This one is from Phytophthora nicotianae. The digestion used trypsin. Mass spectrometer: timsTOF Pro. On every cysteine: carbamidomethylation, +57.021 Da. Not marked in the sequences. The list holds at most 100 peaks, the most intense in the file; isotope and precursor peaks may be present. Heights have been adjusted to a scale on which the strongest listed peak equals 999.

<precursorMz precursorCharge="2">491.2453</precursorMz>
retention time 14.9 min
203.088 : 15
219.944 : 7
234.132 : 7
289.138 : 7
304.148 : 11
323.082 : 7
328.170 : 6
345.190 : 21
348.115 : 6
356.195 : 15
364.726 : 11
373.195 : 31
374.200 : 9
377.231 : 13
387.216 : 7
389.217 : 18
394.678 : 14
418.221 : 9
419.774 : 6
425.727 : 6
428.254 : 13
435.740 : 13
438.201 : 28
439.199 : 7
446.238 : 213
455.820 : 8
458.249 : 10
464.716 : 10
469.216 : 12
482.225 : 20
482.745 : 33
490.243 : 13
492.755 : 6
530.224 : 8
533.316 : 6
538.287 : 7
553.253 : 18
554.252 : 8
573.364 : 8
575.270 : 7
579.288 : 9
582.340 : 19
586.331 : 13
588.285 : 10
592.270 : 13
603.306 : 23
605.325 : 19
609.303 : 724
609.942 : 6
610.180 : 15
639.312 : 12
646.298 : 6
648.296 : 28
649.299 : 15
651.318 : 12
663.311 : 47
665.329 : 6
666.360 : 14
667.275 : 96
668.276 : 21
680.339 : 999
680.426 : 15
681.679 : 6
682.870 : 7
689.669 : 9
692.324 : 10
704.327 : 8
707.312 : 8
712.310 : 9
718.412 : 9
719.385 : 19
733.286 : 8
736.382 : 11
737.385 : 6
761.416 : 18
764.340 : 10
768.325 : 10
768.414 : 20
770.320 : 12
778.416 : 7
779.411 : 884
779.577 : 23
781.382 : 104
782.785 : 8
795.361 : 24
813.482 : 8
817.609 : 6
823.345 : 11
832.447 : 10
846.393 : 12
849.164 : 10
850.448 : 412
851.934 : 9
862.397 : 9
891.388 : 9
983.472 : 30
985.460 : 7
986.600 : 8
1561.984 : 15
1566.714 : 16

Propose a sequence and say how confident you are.
1. MAVAYGVDR (confident)

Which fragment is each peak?
b2 at 203.088, b4 at 373.195, b4 iso1 at 374.200, y3 at 389.217, y8++ at 425.727, y4 at 446.238, b6-H2O at 575.270, y5-NH3 at 592.270, y5 at 609.303, y6-NH3 at 663.311, y6 at 680.339, y7 at 779.411, y8 at 850.448

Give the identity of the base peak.
The ion y6 accounts for m/z 680.339: the last 6 residues (AYGVDR), charge 1+.